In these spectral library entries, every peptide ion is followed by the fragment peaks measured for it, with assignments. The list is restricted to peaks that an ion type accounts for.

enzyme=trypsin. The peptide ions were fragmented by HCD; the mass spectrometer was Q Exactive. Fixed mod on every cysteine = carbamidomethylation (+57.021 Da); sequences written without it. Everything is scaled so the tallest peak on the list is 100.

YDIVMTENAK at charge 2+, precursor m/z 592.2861
1. 129.102 18.5 y1-H2O+
2. 130.086 5.6 y1-NH3+
3. 136.076 100.0 Y immonium
4. 147.113 10.3 y1+
5. 185.165 13.1 internal-IV-CO
6. 201.124 8.6 y2-NH3+
7. 213.160 4.1 internal-IV
8. 218.150 10.3 y2+
9. 229.119 5.0 internal-DI
10. 231.097 3.4 internal-TE
11. 251.103 22.7 a2+
12. 279.098 40.0 b2+
13. 315.167 8.1 y3-NH3+
14. 328.188 5.1 internal-DIV
15. 332.194 14.3 y3+
16. 345.141 4.8 internal-TEN
17. 364.187 3.5 a3+
18. 392.182 11.5 b3+
19. 416.178 5.5 internal-TENA
20. 461.238 7.9 y4+
21. 562.284 19.2 y5+
22. 693.324 37.8 y6+
23. 792.392 21.7 y7+
24. 905.472 8.4 y8+
25. 1020.504 4.2 y9+
Confidence in the match: secure, 99%

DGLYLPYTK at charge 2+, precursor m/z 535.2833
1. 129.103 42.0 y1-H2O+
2. 130.087 18.2 y1-NH3+
3. 136.076 69.6 Y immonium
4. 145.060 7.8 a2+
5. 147.114 23.9 y1+
6. 173.056 13.6 b2+
7. 183.150 9.5 internal-LP-CO
8. 211.145 6.4 internal-LP
9. 230.150 9.6 y2-H2O+
10. 233.129 17.1 internal-PY-CO
11. 248.161 42.2 y2+
12. 258.147 11.0 a3+
13. 261.125 19.1 internal-PY
14. 265.118 4.4 internal-YT
15. 277.155 12.5 internal-LY
16. 286.140 20.6 b3+
17. 362.172 27.3 internal-PYT
18. 411.224 10.7 y3+
19. 490.269 10.7 y4-H2O+
20. 508.279 100.0 y4+
21. 603.351 8.9 y5-H2O+
22. 621.363 23.4 y5+
23. 784.424 19.6 y6+
Confidence in the match: secure, 99%

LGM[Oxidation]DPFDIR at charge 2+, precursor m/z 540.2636
1. 120.081 39.0 F immonium
2. 143.118 5.0 a2+
3. 158.093 3.5 y1-NH3+
4. 171.113 11.9 b2+
5. 175.119 18.1 y1+
6. 205.064 6.5 internal-GM[Oxidation]
7. 254.150 5.5 b3-CH4SO+
8. 263.070 11.1 internal-M[Oxidation]D
9. 271.178 5.6 y2-NH3+
10. 288.203 94.5 y2+
11. 318.147 5.3 b3+
12. 320.091 10.4 internal-GM[Oxidation]D
13. 324.179 6.1 y5++
14. 360.154 8.7 internal-DPF
15. 369.178 4.9 b4-CH4SO+
16. 403.231 6.8 y3+
17. 433.176 4.7 b4+
18. 550.298 5.8 y4+
19. 630.329 3.7 y5-NH3+
20. 647.353 100.0 y5+
21. 762.381 11.8 y6+
22. 902.440 12.1 y8-CH4SO+
23. 966.434 9.1 y8+
Confidence in the match: secure, 99%

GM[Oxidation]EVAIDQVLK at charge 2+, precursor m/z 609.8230
1. 129.102 37.5 y1-H2O+
2. 130.086 19.2 y1-NH3+
3. 141.066 51.9 b2-CH4SO+
4. 147.113 26.7 y1+
5. 205.064 100.0 b2+
6. 260.196 35.4 y2+
7. 270.108 61.2 b3-CH4SO+
8. 300.155 15.8 internal-EVA
9. 334.106 74.4 b3+
10. 343.161 25.6 internal-DQV
11. 357.177 21.7 internal-IDQ
12. 359.264 20.4 y3+
13. 369.177 14.8 b4-CH4SO+
14. 428.211 22.5 internal-AIDQ
15. 440.216 8.0 b5-CH4SO+
16. 456.246 17.3 internal-IDQV
17. 470.298 14.9 y4-NH3+
18. 487.325 26.6 y4+
19. 602.352 39.8 y5+
20. 715.434 39.8 y6+
21. 786.471 89.4 y7+
22. 885.536 38.6 y8+
23. 996.568 8.9 y9-H2O+
24. 1014.583 46.3 y9+
Confidence in the match: secure, 99%